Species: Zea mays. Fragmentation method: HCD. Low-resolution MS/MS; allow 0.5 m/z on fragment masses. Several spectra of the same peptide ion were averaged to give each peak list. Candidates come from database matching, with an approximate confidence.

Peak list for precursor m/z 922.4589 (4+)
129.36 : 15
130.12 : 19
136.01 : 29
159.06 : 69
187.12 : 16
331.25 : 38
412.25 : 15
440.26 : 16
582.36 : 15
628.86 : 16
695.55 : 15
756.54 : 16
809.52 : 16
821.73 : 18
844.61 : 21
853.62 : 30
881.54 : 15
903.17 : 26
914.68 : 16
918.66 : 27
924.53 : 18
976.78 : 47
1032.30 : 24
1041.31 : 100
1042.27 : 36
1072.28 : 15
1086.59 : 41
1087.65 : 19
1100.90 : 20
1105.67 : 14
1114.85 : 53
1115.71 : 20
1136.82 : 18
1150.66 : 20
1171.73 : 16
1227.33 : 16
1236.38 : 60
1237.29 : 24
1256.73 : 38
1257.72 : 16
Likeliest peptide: QAAWGSSIRPIHTFSTVEEFWGLYNNINHPSK
Confidence in the match: 60%
Alternatives: none
Interpreted peaks: y1-NH3 (130.12), immonium Y (136.01), immonium W (159.06), y3 (331.25), b4-NH3 (440.26), y5 (582.36), y11++ (628.86), y6 (695.55), y7 (809.52), y15++ (924.53), y9 (1086.59), y9 isotope (1087.65), b11-NH3 (1150.66), y11 (1256.73), y11 isotope (1257.72)